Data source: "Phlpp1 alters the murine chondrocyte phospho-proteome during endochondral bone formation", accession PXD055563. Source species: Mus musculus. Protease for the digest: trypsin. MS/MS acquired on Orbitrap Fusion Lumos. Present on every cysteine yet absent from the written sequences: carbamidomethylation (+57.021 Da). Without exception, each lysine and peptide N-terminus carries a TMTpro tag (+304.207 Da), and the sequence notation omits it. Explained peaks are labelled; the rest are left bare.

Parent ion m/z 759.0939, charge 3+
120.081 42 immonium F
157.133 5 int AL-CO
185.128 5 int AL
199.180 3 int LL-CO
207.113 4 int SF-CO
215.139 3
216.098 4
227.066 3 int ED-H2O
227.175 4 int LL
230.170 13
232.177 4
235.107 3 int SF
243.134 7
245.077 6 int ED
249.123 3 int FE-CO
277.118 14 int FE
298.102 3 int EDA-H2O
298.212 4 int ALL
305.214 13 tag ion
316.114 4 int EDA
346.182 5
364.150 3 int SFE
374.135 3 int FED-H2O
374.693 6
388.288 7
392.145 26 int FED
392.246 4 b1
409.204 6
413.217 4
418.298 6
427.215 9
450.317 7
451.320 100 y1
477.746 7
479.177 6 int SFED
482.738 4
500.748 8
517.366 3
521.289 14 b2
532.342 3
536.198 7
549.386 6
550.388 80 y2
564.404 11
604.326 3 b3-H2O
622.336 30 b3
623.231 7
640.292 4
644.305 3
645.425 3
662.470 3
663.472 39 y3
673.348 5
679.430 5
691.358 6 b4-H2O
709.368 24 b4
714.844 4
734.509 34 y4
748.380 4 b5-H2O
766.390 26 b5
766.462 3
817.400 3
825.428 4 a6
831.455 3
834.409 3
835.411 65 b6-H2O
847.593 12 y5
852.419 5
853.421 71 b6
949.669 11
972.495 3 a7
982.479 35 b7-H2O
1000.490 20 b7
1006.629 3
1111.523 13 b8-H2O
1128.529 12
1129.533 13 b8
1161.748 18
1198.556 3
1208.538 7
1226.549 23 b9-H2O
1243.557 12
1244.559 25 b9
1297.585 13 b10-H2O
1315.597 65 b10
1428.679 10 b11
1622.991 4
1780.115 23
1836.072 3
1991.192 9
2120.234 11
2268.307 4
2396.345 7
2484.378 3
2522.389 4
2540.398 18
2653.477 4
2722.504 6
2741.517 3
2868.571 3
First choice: SETSGSFEDALLAIVK (confidence 99%)
Molecular formula: C89[13C]14H169N19[15N]4O33
Theoretical neutral mass: 2274.2604 Da
Error: -0.2 ppm
Bond coverage: 15 of 15
Species: Mus musculus
Neutral mass: 2274.260 Da